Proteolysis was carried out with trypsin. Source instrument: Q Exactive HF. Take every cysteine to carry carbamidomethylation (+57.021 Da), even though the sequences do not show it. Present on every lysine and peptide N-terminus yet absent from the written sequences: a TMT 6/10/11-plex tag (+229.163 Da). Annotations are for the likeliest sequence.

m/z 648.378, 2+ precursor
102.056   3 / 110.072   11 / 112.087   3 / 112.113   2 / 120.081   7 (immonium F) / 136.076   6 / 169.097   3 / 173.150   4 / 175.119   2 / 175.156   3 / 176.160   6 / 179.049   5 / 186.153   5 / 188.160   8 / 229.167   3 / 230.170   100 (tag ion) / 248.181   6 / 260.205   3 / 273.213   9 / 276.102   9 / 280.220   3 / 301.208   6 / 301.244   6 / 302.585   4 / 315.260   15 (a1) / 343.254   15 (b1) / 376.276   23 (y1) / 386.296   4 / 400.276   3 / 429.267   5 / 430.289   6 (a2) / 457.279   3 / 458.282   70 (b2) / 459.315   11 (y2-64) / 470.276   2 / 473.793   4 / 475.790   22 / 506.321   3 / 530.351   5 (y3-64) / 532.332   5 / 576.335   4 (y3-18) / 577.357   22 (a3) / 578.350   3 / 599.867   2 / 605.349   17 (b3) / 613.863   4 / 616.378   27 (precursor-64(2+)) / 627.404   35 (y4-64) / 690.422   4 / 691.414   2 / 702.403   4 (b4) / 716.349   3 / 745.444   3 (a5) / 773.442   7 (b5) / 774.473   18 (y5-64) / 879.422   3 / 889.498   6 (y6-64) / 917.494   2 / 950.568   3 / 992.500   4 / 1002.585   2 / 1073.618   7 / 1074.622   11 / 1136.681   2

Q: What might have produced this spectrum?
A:
* LDFPAM[+15.9949]K 99%

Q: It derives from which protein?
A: Lactoylglutathione lyase (Glo1, Q9CPU0), residues 61 to 67.